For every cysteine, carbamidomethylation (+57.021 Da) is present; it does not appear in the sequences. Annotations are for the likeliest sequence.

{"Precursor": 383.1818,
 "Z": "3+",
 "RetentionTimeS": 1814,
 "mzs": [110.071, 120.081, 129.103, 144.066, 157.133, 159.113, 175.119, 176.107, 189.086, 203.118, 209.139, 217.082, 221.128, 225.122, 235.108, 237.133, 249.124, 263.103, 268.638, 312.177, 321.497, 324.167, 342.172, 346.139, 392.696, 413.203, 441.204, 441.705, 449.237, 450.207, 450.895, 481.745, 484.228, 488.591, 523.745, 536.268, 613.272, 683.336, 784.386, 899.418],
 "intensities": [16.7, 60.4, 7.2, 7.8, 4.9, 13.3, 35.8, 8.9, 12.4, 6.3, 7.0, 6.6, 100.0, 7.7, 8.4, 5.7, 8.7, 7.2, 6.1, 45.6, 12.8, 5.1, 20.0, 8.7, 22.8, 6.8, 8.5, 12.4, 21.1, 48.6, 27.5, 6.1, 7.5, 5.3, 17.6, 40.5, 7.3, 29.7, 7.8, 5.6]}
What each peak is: 110.071 -> imm(H) | 120.081 -> imm(F) | 175.119 -> y1 | 189.086 -> int DT-28 | 217.082 -> int DT | 221.128 -> a2 | 225.122 -> y3^2 | 235.108 -> int FS | 249.124 -> b2 | 263.103 -> int FD | 268.638 -> y4^2 | 312.177 -> y2 | 342.172 -> y5^2 | 346.139 -> b3-18 | 392.696 -> y6^2 | 441.204 -> y7-18^2 | 449.237 -> y3 | 450.207 -> y7^2 | 523.745 -> y8^2 | 536.268 -> y4 | 683.336 -> y5 | 784.386 -> y6 | 899.418 -> y7
Best match: TFDTFSHHR, secure
PTMs: none
Chemical formula: C51H70N16O15
Calculated mass: 1146.5207 Da
Precursor mass error: +2.5 ppm
Explained intensity: 78%
Backbone bonds with an ion: 8 of 8
Source protein: Aldehyde dehydrogenase family 3 member B2 (ALDH3B2, P48448)
Location: 337-345
Protein's organism: Homo sapiens

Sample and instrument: The sample material stems from Homo sapiens. Spectra were acquired by HCD fragmentation.